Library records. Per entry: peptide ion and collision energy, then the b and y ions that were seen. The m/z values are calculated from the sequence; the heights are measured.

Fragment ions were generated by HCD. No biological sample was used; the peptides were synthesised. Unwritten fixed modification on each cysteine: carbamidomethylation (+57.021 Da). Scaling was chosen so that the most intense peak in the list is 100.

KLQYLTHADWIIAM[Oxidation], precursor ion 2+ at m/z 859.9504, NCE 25
166.053	35	y1
237.090	71	y2
242.186	2	b2
350.174	39	y3
370.245	4	b3
463.258	8	y4
478.272	1	b8++
533.308	2	b4
535.785	11	b9++
628.825	59	b10++
646.392	7	b5
649.338	5	y5
685.367	100	b11++
741.909	79	b12++
747.440	5	b6
764.365	1	y6
777.427	67	b13++
835.402	1	y7
884.499	6	b7
955.536	6	b8
972.461	3	y8
1070.563	10	b9
1073.508	4	y9
1186.593	1	y10
1256.642	10	b10
1349.656	2	y11
1369.726	19	b11
1482.810	7	b12
1553.848	1	b13

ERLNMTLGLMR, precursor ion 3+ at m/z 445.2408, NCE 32
175.119	18	y1
210.125	1	y3++
257.143	2	b4++
286.151	4	b2
295.178	2	y5++
306.159	10	y2
322.663	3	b5++
373.187	3	b6++
399.235	3	b3
419.243	10	y3
476.265	100	y4
513.278	45	b4
589.349	51	y5
644.318	28	b5
690.397	15	y6
745.366	17	b6
915.472	2	b8

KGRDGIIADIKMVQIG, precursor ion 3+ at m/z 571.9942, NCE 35
186.124	6	b2
189.123	100	y2
257.640	4	b5++
314.182	34	b6++
317.182	7	y3
342.225	4	b3
370.724	63	b7++
406.243	36	b8++
457.252	18	b4
463.756	84	b9++
514.273	9	b5
520.298	74	b10++
584.346	36	b11++
627.357	69	b6
649.866	46	b12++
675.386	15	y6
699.400	50	b13++
740.441	25	b7
763.430	81	b14++
811.478	10	b8
926.505	45	b9
974.534	7	y9
1039.589	20	b10
1167.684	6	b11

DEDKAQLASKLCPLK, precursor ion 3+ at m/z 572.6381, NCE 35
147.113	100	y1
245.077	59	b2
260.197	18	y2
344.151	22	b6++
357.250	91	y3
360.104	18	b3
379.733	13	y6++
400.693	10	b7++
423.249	26	y7++
458.768	19	y8++
488.199	11	b4
515.310	17	y9++
517.280	63	y4
559.236	31	b5
579.339	6	y10++
600.317	7	b11++
614.858	45	y11++
630.364	70	y5
678.905	25	y12++
680.332	21	b12++
687.294	87	b6
728.859	5	b13++
736.419	42	y13++
758.459	31	y6
800.378	30	b7
845.491	86	y7
871.416	12	b8
916.528	65	y8
958.448	7	b9
1029.613	22	y9
1228.708	8	y11